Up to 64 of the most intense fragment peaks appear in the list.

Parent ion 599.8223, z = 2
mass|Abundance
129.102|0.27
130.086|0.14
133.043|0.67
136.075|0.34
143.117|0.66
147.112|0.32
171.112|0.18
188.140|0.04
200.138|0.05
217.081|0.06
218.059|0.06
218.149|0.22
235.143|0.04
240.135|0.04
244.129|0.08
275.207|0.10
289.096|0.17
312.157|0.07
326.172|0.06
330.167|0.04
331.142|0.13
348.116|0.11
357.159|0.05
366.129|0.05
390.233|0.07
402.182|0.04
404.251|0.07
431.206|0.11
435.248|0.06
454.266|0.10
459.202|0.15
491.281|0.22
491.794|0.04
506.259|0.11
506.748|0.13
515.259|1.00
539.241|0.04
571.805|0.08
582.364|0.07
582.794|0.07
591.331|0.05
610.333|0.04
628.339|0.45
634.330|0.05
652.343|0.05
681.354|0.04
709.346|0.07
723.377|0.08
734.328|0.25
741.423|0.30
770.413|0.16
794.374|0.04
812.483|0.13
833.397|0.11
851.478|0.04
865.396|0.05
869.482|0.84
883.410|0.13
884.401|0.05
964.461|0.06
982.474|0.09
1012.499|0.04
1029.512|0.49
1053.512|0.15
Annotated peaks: 147.112: y1 | 770.413: y7 | 869.482: y8 | 435.248: y8++ | 217.081: b2 | 330.167: b3 | 129.102: y1-H2O | 130.086: y1-NH3 | 244.129: y2-H2O | 851.478: y8-H2O | 312.157: b3-H2O
Candidates, best first:
  DTIVGRPPTDK	high
Molecular formula: C51H87N15O18
Calculated monoisotopic mass: 1197.6354 Da
Precursor error: -4.4 ppm
Intensity explained: 21%
Bonds covered: 4 of 10
From protein: Atlastin GTPase 3 (Atl3, A0A8C2QK54)
Position in protein: 527-537
Observed mass: 1197.630 Da

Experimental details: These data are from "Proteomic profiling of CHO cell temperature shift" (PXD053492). The sample comes from Cricetulus griseus. Cleaved with trypsin. These are HCD spectra acquired on Orbitrap Eclipse.